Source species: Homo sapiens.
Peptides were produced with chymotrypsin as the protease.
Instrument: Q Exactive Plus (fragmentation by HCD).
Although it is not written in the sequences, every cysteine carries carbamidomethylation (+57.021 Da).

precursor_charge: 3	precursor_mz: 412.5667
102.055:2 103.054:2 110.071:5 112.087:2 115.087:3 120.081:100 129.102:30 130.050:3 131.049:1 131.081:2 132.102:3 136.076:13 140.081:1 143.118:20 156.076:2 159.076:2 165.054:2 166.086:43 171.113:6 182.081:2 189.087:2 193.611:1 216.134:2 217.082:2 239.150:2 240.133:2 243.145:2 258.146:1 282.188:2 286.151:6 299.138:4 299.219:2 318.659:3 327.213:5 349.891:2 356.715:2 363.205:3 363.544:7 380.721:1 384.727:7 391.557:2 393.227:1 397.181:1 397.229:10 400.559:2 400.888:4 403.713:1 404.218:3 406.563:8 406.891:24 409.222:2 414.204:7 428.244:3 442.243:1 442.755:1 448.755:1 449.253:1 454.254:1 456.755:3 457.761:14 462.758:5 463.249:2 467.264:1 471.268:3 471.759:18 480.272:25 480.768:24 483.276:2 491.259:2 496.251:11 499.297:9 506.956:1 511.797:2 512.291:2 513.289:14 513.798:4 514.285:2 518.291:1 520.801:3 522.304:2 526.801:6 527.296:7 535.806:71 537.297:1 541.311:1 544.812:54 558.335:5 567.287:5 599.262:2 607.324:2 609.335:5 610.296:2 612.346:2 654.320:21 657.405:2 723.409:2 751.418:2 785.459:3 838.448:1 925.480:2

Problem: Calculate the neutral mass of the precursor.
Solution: Using (m/z − 1.00728) × 3, the mass is 1234.678 Da.

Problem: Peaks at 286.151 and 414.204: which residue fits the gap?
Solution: Gap 128.053: glutamine (Q), residue mass 128.059.

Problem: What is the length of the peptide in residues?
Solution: Length: 10 residues.

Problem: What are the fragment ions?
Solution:
102.055 a1+
112.087 imm. R-NH3
120.081 imm. F
130.050 b1+
166.086 y1+
216.134 SK internal
286.151 b2+
363.205 y3-H2O+
384.727 b6++
397.181 b3-NH3+
406.563 p-H2O+++
406.891 p-NH3+++
414.204 b3+
428.244 b7++
462.758 b8-H2O++
463.249 b8-NH3++
467.264 y8-NH3++
471.759 b8++
496.251 b4-NH3+
526.801 b9-H2O++
527.296 b9-NH3++
535.806 b9++
607.324 y5-NH3+
612.346 b5+
723.409 y6+
751.418 b6-NH3+
838.448 b7-NH3+
925.480 b8-NH3+

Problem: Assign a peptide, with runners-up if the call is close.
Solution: [+42.0106]-SRQVVRSSKF
Certainty: almost certain

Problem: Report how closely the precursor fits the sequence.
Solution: Since the calculated m/z is 412.5667, the error works out to 0.0 ppm.

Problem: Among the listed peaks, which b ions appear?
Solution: b1, b2, b3, b5, b6, b7, b8 and b9.